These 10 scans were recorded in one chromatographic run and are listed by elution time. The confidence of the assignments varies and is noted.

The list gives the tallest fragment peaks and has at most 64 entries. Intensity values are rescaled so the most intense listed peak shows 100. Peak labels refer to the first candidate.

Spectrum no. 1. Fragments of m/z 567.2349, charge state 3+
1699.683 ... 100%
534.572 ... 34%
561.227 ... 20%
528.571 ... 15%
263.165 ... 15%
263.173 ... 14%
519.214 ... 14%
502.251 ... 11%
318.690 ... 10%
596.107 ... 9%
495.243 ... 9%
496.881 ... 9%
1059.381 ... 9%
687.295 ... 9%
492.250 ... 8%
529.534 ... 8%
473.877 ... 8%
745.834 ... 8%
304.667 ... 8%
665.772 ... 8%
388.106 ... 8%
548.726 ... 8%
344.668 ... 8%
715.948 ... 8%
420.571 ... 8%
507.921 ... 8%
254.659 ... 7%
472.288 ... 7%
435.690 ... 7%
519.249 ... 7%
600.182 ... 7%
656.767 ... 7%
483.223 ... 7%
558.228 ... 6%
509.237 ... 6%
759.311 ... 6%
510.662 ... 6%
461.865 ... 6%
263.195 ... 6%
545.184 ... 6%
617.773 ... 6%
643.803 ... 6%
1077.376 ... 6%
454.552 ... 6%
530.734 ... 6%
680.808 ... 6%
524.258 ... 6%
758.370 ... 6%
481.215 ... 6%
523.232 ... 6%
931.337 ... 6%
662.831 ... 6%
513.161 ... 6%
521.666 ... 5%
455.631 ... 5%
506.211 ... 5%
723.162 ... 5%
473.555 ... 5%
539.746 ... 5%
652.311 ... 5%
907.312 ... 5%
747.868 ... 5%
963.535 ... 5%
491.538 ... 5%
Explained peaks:
y4(2+)	263.165
y13(3+)	529.534
b8	907.312
y5-H2O(2+)	344.668
y9-H3PO4(2+)	539.746
b10-H3PO4	1077.376
b12-H3PO4(2+)	665.772
p-H3PO4(3+)	534.572
p-H2O(3+)	561.227
p	1699.683
Best candidate: LSGEHS[Phospho]ESST[Phospho]PRPR 30% or LS[Phospho]GEHSESST[Phospho]PRPR 10% or LSGEHSES[Phospho]ST[Phospho]PRPR 10% or LSGEHS[Phospho]ESS[Phospho]TPRPR 10%

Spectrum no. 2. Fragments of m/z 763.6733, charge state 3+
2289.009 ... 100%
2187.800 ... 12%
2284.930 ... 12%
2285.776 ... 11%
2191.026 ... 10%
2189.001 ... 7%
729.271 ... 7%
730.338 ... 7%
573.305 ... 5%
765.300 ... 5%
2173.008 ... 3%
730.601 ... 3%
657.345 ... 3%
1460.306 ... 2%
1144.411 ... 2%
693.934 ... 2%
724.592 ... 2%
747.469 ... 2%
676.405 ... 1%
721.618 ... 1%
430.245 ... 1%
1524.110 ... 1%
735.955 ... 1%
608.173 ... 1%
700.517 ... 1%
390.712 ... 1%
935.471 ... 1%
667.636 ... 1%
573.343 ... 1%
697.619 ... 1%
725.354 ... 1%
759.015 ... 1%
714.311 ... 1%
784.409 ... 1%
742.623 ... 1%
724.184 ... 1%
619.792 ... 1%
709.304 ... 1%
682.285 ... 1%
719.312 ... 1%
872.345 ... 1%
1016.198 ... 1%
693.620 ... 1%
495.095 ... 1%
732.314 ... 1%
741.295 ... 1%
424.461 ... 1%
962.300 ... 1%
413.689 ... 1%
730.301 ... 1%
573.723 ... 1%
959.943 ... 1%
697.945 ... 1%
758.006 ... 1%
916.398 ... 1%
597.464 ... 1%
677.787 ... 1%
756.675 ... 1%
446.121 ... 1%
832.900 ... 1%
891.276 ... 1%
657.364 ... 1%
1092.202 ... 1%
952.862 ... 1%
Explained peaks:
y5	573.305
y8 +PHQ	935.471
y12(2+)	657.345
y15(2+) +PSS[Phospho]	832.900
y16(2+) +S[Phospho]	916.398
b10	1144.411
b12(2+) +PL	677.787
p-NH3(3+)	758.006
p	2289.009
Best candidate: AERTS[Phospho]PSS[Phospho]PAPLPHQEATPR 70% or AERTS[Phospho]PS[Phospho]SPAPLPHQEATPR 15%

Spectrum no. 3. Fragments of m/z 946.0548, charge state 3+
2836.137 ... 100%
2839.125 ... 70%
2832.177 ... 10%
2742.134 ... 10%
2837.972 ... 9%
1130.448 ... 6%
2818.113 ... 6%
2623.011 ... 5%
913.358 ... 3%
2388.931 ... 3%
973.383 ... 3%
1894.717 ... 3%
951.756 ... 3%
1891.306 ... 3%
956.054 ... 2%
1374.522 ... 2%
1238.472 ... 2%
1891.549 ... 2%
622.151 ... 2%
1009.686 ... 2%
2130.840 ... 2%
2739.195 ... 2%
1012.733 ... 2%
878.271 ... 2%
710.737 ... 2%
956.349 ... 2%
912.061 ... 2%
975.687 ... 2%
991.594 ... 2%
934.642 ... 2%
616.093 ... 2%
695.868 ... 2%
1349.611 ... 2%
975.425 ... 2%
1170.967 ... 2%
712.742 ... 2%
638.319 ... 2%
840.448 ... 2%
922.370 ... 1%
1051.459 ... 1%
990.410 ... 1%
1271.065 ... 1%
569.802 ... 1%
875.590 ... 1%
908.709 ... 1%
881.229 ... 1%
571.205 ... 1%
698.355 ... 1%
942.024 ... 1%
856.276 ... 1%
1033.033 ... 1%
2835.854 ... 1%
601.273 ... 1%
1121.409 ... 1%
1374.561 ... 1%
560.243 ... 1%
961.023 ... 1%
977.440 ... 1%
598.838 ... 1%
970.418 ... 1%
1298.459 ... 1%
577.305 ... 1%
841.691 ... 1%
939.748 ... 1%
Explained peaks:
y16(2+)	922.370
y19 +GET	2130.840
y20(2+) +E	1130.448
y21 +E	2388.931
y23 +FS	2623.011
y16-H2O(2+)	913.358
p	2836.137
Best candidate: VNFSEEGETEEDDQDSSHSS[Phospho]VTTVK 25% or VNFSEEGETEEDDQDSSHS[Phospho]SVTTVK 20% or VNFSEEGETEEDDQDSS[Phospho]HSSVTTVK 10% or VNFSEEGETEEDDQDS[Phospho]SHSSVTTVK 10%

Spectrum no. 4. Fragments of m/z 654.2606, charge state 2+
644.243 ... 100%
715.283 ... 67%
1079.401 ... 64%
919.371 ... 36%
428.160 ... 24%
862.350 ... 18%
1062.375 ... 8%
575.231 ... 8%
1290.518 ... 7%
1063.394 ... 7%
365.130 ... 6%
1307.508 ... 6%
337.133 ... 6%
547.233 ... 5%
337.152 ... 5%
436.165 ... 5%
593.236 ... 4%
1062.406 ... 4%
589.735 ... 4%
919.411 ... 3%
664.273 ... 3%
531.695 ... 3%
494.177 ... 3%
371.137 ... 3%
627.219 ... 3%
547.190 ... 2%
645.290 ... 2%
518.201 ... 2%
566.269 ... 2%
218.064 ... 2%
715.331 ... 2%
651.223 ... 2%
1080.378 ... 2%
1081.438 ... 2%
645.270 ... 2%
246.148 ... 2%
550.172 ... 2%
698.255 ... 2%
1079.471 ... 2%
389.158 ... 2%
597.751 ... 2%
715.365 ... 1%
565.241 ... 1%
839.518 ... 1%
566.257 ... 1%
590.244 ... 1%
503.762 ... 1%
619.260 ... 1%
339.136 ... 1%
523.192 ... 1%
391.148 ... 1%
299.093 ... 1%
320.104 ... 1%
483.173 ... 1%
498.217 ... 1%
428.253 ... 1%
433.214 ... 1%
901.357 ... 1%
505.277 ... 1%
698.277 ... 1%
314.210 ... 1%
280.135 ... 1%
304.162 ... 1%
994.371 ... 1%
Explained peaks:
y2 +ER	304.162
y3 +Y[Phospho]	547.190
y4 +P	644.243
y5 +A	715.283
y6 +F	862.350
y7 +G	919.371
y8 +C[Carbamidomethyl]	1079.401
y9(2+) +V	589.735
b5	593.236
b6 +A	664.273
y4-NH3	627.219
y5-NH3	698.255
y7-H2O	901.357
y8-NH3	1062.375
y8-NH3(2+)	531.695
b3-H2O	371.137
b4-H2O	428.160
b5-H2O	575.231
a5	565.241
p	1307.508
int C[Carbamidomethyl]GF	365.130
int C[Carbamidomethyl]GFA	436.165
Best candidate: EVC[Carbamidomethyl]GFAPY[Phospho]ER 99%

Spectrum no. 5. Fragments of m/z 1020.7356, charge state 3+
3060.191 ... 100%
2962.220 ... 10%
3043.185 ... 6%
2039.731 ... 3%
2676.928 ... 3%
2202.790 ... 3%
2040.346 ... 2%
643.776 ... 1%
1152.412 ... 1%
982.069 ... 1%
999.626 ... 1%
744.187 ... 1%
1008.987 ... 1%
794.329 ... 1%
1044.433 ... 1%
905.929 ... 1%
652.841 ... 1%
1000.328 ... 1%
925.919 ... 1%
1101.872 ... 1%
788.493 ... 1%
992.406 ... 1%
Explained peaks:
b19	2202.790
b19(2+)	1101.872
b20(2+) +T	1152.412
y11-H2O(2+)	643.776
p	3060.191
Best candidate: SQSDLDDQHDY[Phospho]DSVASDEDTDQEPLR 20% or SQSDLDDQHDYDSVAS[Phospho]DEDTDQEPLR 15% or SQSDLDDQHDYDSVASDEDT[Phospho]DQEPLR 10% or S[Phospho]QSDLDDQHDYDSVASDEDTDQEPLR 5%

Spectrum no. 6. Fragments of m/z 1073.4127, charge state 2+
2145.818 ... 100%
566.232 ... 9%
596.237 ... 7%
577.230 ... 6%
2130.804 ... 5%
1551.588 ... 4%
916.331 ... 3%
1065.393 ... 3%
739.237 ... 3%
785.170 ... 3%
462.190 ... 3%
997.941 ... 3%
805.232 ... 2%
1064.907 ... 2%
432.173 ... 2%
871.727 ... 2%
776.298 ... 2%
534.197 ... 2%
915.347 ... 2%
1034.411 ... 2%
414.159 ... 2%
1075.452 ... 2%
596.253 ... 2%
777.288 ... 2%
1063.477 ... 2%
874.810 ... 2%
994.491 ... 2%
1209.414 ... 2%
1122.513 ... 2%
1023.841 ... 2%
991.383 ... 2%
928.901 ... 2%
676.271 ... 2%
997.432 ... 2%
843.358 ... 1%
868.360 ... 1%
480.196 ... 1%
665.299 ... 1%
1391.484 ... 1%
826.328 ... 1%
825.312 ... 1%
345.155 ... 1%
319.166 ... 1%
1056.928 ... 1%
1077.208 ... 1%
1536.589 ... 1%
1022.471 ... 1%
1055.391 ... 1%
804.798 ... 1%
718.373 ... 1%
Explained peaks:
y3 +DGK	319.166
y5 +SC[Carbamidomethyl]	566.232
y6 +V	665.299
y7 +C[Carbamidomethyl]	825.312
y13	1551.588
y13(2+)	776.298
b4	432.173
b4-H2O	414.159
b5-H2O	577.230
p-NH3(2+)	1064.907
p	2145.818
Best candidate: ESTNYPGDY[Phospho]TLC[Carbamidomethyl]VSC[Carbamidomethyl]DGK 65% or ESTNYPGDYT[Phospho]LC[Carbamidomethyl]VSC[Carbamidomethyl]DGK 25%

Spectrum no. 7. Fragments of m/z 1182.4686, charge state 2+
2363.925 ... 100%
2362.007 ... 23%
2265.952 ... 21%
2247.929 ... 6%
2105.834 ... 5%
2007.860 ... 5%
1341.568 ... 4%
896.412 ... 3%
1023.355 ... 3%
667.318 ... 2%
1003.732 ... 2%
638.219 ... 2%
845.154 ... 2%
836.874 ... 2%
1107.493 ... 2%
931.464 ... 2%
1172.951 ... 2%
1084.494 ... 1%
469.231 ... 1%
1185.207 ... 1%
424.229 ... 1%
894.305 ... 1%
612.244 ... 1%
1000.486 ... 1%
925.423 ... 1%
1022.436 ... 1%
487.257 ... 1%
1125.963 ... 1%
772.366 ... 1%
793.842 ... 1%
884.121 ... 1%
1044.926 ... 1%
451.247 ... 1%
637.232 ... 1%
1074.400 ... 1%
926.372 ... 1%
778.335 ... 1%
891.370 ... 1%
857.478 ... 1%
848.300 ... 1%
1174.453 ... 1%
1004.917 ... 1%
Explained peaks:
y8	896.412
y10 +TS	1084.494
y12 +PC[Carbamidomethyl]	1341.568
y18	2105.834
b4	469.231
b7 +S[Phospho]EE	894.305
b8 +E	1023.355
y7-NH3	778.335
y18-H3PO4	2007.860
y18-NH3(2+)	1044.926
b9-H3PO4	1022.436
p	2363.925
Best candidate: EEPLS[Phospho]EEEPC[Carbamidomethyl]TSTAIAS[Phospho]PEK 85%

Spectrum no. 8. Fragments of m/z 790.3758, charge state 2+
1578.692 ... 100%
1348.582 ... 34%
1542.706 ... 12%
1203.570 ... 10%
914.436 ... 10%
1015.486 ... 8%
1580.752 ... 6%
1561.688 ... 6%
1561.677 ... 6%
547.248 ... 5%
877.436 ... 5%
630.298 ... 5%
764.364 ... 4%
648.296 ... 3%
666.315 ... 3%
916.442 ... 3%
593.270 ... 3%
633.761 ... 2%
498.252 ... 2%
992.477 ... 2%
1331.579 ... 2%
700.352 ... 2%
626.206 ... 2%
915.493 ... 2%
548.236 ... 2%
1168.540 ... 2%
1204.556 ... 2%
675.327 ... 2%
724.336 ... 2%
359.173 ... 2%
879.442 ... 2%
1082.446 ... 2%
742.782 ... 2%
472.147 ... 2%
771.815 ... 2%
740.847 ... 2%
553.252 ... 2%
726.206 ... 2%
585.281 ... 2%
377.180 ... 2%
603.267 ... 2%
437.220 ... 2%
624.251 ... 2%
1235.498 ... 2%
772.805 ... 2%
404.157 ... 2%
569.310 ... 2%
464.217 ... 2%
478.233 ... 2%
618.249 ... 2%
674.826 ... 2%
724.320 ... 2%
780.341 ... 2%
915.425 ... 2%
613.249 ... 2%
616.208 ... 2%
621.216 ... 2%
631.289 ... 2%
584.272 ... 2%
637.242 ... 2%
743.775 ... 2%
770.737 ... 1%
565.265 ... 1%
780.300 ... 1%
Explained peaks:
y7	914.436
y8 +T	1015.486
y10 +ST	1203.570
b3 +YNV	377.180
b4 +S	464.217
b5 +T	565.265
b6 +T	666.315
y10-H2O(2+)	593.270
b3-H2O	359.173
b5-H2O	547.248
b5-NH3	548.236
b6-H2O	648.296
Best candidate: YNVSTTPY[Phospho]LQSVK 80% or YNVSTTPYLQS[Phospho]VK 5%

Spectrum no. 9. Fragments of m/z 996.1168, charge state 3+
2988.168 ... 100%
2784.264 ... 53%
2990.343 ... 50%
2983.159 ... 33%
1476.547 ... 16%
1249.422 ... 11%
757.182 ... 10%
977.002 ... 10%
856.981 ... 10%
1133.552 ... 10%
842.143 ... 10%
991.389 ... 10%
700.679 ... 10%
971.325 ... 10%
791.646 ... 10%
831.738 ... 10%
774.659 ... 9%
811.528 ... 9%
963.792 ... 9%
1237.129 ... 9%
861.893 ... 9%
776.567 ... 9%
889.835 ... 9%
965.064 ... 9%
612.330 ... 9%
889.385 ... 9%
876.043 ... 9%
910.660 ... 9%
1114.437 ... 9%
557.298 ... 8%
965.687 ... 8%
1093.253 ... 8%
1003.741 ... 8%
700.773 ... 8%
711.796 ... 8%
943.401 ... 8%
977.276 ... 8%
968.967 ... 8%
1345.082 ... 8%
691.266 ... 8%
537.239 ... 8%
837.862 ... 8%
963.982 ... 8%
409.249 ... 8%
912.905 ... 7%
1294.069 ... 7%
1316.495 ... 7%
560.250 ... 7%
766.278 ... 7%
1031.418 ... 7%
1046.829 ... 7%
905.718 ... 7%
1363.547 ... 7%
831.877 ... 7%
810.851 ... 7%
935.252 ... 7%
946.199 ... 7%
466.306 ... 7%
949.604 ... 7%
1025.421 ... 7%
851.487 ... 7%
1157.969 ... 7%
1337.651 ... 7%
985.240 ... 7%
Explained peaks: no assignments
Best candidate: no peptide assigned

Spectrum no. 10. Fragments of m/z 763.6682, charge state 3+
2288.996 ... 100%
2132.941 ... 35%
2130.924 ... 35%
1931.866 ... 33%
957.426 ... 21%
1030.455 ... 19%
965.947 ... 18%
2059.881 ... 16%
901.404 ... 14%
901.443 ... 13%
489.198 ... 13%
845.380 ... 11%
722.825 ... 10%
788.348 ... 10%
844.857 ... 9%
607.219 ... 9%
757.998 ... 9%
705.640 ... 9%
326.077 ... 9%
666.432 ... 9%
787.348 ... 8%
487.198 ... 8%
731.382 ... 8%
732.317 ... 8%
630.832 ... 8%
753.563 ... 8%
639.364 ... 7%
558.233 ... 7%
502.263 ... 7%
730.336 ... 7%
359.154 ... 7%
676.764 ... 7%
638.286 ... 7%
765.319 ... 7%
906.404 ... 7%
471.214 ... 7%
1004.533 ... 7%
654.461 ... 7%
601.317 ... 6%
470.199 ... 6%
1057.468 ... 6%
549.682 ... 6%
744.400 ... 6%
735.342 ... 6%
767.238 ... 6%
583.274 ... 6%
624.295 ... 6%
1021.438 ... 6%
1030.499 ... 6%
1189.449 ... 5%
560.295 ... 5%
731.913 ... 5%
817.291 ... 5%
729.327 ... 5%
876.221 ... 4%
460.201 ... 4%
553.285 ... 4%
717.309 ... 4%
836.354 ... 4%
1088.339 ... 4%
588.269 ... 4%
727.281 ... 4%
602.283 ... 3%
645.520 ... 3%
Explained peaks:
y12(2+)	722.825
y13(2+) +E	787.348
y14(2+) +D	844.857
y15(2+) +L	901.404
y17 +EE	2059.881
y17(2+)	1030.455
y18 +A	2130.924
b4	359.154
y14-NH3(2+)	836.354
y17-H2O(2+)	1021.438
b6-H2O	583.274
p-NH3(3+)	757.998
p	2288.996
int EELD	487.198
Best candidate: SAAEELDEEIPVSSHY[Phospho]FASK 85%

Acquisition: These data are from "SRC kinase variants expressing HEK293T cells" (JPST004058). Organism: Homo sapiens. Recorded for this sample: strain: HEK293T; material: cell lysate; extract: TiO2 phosphopeptide enrichment. Digestion was done with trypsin.